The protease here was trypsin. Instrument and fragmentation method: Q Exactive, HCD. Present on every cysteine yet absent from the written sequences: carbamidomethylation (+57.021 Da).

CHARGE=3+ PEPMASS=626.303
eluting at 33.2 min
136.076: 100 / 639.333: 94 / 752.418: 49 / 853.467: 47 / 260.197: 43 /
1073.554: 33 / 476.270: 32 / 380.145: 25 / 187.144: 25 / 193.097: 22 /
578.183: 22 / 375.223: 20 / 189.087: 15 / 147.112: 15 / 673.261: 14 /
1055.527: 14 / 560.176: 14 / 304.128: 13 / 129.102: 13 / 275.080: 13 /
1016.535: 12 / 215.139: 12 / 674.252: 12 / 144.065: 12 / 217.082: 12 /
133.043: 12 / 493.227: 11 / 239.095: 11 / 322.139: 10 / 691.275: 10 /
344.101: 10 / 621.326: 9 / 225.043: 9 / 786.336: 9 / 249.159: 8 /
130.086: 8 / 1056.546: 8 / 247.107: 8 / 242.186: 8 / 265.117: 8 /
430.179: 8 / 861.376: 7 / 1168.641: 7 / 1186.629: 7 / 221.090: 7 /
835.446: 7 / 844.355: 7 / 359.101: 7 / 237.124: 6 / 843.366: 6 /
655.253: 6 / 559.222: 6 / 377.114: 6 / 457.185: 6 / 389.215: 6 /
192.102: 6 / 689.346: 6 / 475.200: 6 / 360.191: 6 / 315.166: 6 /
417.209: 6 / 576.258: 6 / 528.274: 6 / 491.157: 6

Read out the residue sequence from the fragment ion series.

Charge 3+ and m/z 626.303 put the neutral mass of the precursor at 1875.887 Da.

Series: y; read from: C-terminus; start: water plus a proton (19.018):
y1 147.112: +128.094 = K
y2 260.197: +113.085 = L/I
y3 375.223: +115.026 = D
y4 476.270: +101.047 = T
y5 639.333: +163.063 = Y
y6 752.418: +113.085 = L/I
y7 853.467: +101.049 = T
y8 1016.535: +163.068 = Y
y9 1073.554: +57.019 = G
y10 1186.629: +113.075 = L/I
Spacing between the final y ion and MH+: 690.27 = an unresolved gap

Beginning at a proton (1.007), read the b ions from the N-terminus:
b2 217.082: +216.075 = a gap consistent with D + T, or E + S
b3 377.114: +160.032 = C(+57.02)
b4 491.157: +114.043 = N
b5 578.183: +87.026 = S
b6 691.275: +113.092 = L/I
b8 861.376: +170.101 = a gap consistent with A + V, or G + L/I

So far the sequence reads {216.075}CNSLLGYTLYTDLK, with masses in place of the unread parts. Any L could be I.

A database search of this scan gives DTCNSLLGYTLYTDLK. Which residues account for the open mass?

216.075 Da is DT, whose residues add up to 216.075.
Calculated mass 1875.892 Da; observed 1875.887 Da.

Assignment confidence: near certain, 99%
Interpreted peaks: Imm-Y = 136.08, y(5) = 639.33, y(6) = 752.42, y(7) = 853.47, y(2) = 260.20, y(9) = 1073.55, y(4) = 476.27, internal YTD = 380.15, internal TL-CO = 187.14, internal GY-CO = 193.10, b(5) = 578.18, y(3) = 375.22, a(2) = 189.09, y(1) = 147.11, b(6)-H2O = 673.26, b(5)-H2O = 560.18, internal GYT-H2O = 304.13, y(1)-H2O = 129.10, internal CN = 275.08, y(8) = 1016.54, internal TL = 215.14, b(6)-NH3 = 674.25, b(2) = 217.08, Imm-C(cam) = 133.04, internal LYTD = 493.23, internal GYT = 322.14, b(6) = 691.28, y(5)-H2O = 621.33, b(7)-H2O = 786.34, y(1)-NH3 = 130.09, internal YT-H2O = 247.11, y(2)-H2O = 242.19, internal YT = 265.12, b(8) = 861.38, y(10) = 1186.63, internal GY = 221.09, y(7)-H2O = 835.45, b(8)-NH3 = 844.36, b(3)-H2O = 359.10, internal YT-CO = 237.12, b(8)-H2O = 843.37, b(3) = 377.11, internal CNSL = 475.20, internal NSL = 315.17, y(9)-H2O++ = 528.27, b(4) = 491.16